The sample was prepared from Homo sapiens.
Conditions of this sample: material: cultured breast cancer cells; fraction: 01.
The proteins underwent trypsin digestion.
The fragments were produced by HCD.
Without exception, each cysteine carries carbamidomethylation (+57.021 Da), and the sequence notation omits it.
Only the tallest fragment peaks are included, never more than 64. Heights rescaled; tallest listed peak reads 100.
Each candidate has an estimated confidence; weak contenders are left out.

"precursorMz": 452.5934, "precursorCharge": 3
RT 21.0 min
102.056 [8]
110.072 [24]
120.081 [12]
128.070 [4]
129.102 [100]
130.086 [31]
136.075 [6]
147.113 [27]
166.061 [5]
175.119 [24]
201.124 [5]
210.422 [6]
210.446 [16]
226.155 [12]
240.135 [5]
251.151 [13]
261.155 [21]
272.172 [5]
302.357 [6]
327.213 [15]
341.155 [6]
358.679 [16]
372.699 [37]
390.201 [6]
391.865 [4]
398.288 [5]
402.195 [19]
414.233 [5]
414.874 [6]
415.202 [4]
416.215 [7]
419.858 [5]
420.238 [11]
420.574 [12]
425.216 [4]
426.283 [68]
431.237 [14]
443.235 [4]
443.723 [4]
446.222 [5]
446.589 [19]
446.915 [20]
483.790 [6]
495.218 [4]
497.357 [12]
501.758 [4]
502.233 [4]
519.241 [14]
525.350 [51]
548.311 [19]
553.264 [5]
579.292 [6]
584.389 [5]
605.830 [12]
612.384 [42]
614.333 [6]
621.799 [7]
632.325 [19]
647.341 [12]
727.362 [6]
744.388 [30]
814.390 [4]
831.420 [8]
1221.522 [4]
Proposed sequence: RAVVVSPKEENK
Probability: 0.99
Could also be: -
Chemical formula: C58H102N18O19
Theoretical neutral mass: 1354.7569 Da
Error: +1.1 ppm
Backbone bonds with an ion: 9 of 11
Explained peaks: {"y1": 147.11, "y2": 261.16, "y3": 390.20, "y4": 519.24, "y5": 647.34, "y6": 744.39, "y6++": 372.70, "y7": 831.42, "y7++": 416.22, "b3": 327.21, "b4": 426.28, "b5": 525.35, "b6": 612.38, "b9++": 483.79, "b10++": 548.31, "y1-H2O": 129.10, "y1-NH3": 130.09, "y6-NH3": 727.36, "y7-NH3": 814.39, "a4": 398.29, "a5": 497.36, "a6": 584.39, "precursor-H2O+++": 446.59, "precursor-NH3+++": 446.92, "int PK": 226.16, "imm(E)": 102.06}